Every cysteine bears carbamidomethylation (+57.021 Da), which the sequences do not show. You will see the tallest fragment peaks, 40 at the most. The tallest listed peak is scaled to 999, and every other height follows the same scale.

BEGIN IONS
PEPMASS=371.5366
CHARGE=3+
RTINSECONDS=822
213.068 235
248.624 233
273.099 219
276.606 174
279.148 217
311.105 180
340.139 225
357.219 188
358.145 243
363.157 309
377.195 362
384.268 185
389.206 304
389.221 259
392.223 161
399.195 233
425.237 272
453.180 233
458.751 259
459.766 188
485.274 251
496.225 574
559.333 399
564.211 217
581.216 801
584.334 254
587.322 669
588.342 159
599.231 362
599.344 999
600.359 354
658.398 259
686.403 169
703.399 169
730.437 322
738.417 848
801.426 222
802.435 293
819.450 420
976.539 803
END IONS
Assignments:
- y3, 389.22
- y5, 599.34
- y7^2+, 459.77
- b3, 358.15
- y4-NH3, 485.27
- y6-NH3, 738.42
- b3-H2O, 340.14
- b4-H2O^2+, 248.62
- internal GYR, 377.20
- internal PLVD, 425.24
Putative peptide: HGYRPLVDR (good, 90%)
Mods: none; Chemical formula: C49H77N17O13; Calculated monoisotopic mass: 1111.5887 Da; Precursor error: -0.6 ppm; Cleavages seen: 4 of 8; Precursor neutral mass: 1111.588 Da

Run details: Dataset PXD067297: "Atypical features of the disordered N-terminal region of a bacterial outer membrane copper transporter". Biological source: Caulobacter vibrioides NA1000. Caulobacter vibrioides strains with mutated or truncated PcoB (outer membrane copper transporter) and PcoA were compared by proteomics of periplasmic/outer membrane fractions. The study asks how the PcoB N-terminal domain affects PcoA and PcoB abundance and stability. Proteins were proteolysed with trypsin. Instrument: timsTOF Pro.